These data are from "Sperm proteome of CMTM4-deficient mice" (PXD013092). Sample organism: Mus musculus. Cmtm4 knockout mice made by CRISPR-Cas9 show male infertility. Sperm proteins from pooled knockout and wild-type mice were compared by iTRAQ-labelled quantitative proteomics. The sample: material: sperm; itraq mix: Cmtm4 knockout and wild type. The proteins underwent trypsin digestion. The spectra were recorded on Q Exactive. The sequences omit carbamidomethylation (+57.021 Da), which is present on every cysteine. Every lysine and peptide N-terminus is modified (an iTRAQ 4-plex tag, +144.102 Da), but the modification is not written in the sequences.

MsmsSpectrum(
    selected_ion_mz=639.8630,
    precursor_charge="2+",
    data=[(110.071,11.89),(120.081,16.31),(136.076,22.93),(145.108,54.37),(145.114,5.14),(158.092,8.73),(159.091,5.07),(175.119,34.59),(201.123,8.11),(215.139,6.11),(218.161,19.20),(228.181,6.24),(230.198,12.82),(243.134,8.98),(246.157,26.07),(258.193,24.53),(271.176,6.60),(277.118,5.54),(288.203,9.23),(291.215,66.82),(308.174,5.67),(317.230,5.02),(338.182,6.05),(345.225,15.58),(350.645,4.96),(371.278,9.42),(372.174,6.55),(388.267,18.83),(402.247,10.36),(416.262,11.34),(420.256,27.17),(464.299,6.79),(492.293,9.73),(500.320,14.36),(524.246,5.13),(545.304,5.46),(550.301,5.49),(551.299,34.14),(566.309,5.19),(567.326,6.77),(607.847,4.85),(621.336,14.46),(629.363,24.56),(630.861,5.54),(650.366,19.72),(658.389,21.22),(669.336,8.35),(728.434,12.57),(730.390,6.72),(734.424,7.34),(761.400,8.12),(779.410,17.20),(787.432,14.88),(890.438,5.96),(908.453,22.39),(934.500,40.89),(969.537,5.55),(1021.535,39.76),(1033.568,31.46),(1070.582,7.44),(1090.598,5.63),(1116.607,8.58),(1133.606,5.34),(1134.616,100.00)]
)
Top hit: ILEEVMEK - 0.99
Mods: only the fixed ones; Mass error: -2.4 ppm; Share of listed intensity explained: 41%; Bond coverage: 7 of 7; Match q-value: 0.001; Species: Mus musculus; Order not shown by the fragments: none
Peak identities: 291.215 y1, 145.108 tag ion, 1021.535 y7, 551.299 y3, 420.256 y2, 629.363 b4, 258.193 b1, 908.453 y6, 650.366 y4, 779.410 y5, 500.320 b3, 230.198 a1, 728.434 b5, 402.247 y2-H2O, 371.278 b2, 761.400 y5-H2O, 372.174 internal LEE, 890.438 y6-H2O, 630.861 parent-H2O++